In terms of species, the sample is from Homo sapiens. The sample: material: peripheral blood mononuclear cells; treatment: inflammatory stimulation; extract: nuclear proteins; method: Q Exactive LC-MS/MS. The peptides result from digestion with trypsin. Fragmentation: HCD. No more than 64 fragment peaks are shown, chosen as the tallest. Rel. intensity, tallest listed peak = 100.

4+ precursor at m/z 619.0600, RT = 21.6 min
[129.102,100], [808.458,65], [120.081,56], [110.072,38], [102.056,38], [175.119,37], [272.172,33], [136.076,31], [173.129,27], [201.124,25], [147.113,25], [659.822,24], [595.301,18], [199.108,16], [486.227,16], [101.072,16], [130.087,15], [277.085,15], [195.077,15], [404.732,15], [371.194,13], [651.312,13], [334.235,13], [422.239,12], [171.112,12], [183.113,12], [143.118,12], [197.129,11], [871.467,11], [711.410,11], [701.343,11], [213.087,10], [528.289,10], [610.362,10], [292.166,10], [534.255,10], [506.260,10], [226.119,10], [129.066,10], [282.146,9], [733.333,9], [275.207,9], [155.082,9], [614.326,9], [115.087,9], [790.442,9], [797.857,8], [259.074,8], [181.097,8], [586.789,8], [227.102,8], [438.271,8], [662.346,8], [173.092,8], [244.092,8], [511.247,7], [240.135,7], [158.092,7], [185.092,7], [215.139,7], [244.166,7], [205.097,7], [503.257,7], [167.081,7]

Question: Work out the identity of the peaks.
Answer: 102.056 -> Imm-E, 120.081 -> Imm-F, 129.102 -> y1-18, 130.087 -> y1-17, 136.076 -> Imm-Y, 147.113 -> y1, 275.207 -> y2, 371.194 -> internal-APTT, 404.732 -> y7^2, 438.271 -> y3, 486.227 -> b4, 534.255 -> internal-PTTAY, 586.789 -> b11-17^2, 595.301 -> b11^2, 610.362 -> y5, 614.326 -> b5, 651.312 -> b12-17^2, 659.822 -> b12^2, 662.346 -> internal-PTTAYK, 711.410 -> y6, 733.333 -> b13^2, 790.442 -> y7-18, 797.857 -> b14^2, 808.458 -> y7, 871.467 -> b8

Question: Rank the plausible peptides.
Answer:
  DRVDKSAVGFNEM[Oxidation]EAPTTAYKK, very likely

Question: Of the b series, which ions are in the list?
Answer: b4, b5, b8, b11, b12, b13 and b14.

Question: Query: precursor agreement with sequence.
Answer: The deviation from the calculated m/z of 619.0561 is +6.2 ppm.

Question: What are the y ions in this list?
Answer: y1, y2, y3, y5, y6 and y7.